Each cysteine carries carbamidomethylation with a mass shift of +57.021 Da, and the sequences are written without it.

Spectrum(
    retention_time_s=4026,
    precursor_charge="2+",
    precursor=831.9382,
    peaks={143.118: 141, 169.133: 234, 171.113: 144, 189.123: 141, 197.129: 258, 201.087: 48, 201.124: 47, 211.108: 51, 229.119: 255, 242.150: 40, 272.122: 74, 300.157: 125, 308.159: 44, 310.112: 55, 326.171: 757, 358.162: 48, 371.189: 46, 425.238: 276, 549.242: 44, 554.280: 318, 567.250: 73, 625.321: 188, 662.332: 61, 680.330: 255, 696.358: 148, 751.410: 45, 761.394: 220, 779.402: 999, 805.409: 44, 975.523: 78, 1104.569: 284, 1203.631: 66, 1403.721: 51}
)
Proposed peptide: GN[Deamidated]HASVIVPVEVEAAVA, 0.95
Modifications: deamidation on N2 | Elemental formula: C73H119N19O25 | Calculated monoisotopic mass: 1661.8625 Da | Precursor error: -0.4 ppm | Intensity explained: 94% | Protein: Cold shock-like protein CspD (cspD, P0A970) | Taxon: Escherichia coli | Precursor neutral mass: 1661.862 Da | Order not shown by the fragments: G1-H3, A4-V6, P9-V10, E13-A14, V16-A17
Ion assignments: y(2) 189.123 | b(3) 310.112 | b(6) 567.250 | b(7) 680.330 | b(8) 779.402 | b(10) 975.523 | b(11) 1104.569 | b(12) 1203.631 | b(14) 1403.721 | y(2)-18 171.113 | y(3)-18 242.150 | b(6)-18 549.242 | b(7)-18 662.332 | b(8)-18 761.394 | a(8) 751.410 | int VP-28 169.133 | int VP 197.129 | int EA 201.087 | int VE-28 201.124 | int VE-18 211.108 | int VE 229.119 | int EAA 272.122 | int VEA 300.157 | int PVE-18 308.159 | int PVE 326.171 | int EVE 358.162 | int VEAA 371.189 | int VPVE 425.238 | int PVEVE 554.280 | int PVEVEA 625.321

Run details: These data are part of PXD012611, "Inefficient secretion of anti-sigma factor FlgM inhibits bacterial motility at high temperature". In terms of species, the sample is from Escherichia coli. The study compares the proteome and transcriptome of Escherichia coli grown at 37°C and at febrile 42°C to explain why motility drops at high temperature. Proteomes were measured by data-independent acquisition, with a project-specific spectral library built from a pooled peptide sample split into high-pH fractions. Sample details: run type: fraction series; material: cells; pool: peptides of all growth temperatures (37°C and 42°C); extract: high pH reversed-phase peptide fraction. Proteins were proteolysed with trypsin. The data come from Q Exactive.